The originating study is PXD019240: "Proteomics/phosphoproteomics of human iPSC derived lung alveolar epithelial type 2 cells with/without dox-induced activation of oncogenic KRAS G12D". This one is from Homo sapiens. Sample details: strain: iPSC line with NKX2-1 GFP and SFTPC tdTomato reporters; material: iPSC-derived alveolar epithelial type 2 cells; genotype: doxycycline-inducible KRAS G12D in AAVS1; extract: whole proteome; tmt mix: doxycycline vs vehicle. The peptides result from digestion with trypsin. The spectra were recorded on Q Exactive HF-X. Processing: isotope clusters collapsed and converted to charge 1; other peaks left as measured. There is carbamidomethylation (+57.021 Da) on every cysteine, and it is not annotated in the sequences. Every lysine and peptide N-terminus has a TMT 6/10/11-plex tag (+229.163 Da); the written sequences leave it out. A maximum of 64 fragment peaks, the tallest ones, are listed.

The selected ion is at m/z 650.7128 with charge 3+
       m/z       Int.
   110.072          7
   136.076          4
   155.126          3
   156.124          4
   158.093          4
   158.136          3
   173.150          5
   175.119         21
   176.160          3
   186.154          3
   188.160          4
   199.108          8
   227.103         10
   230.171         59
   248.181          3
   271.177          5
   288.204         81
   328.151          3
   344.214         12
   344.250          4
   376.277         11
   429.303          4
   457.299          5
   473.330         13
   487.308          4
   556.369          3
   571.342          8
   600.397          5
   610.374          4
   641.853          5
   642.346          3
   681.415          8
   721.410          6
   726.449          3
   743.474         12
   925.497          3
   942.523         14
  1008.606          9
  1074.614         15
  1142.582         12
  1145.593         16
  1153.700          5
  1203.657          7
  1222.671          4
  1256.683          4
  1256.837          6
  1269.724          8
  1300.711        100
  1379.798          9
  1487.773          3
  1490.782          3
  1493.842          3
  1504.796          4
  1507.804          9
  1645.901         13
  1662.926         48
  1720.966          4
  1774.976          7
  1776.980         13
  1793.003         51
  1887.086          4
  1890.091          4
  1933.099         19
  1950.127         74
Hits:
1. NINPEKDASFK | 90%
PTMs: only the fixed ones | Precursor error: -1.3 ppm | Matched intensity: 26% | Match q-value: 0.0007 | From protein: ELMO domain-containing protein 2 (ELMOD2, Q8IZ81) | Position in protein: 82-92 | Protein's organism: Homo sapiens | Precursor neutral mass: 1949.117 Da | Order not fixed by the main ion series: P4-E5, K6-D7, S9-F10
Peaks accounted for:
y1 +K: 376.277
y3 +SF: 610.374
y4 +A: 681.415
y6 +KD: 1153.700
y8 +PE: 1379.798
y9 +N: 1493.842
b1 +N: 344.214
b2 +I: 457.299
b3 +N: 571.342
b7: 1269.724
a2: 429.303
prec: 1950.127
intact tag: 230.171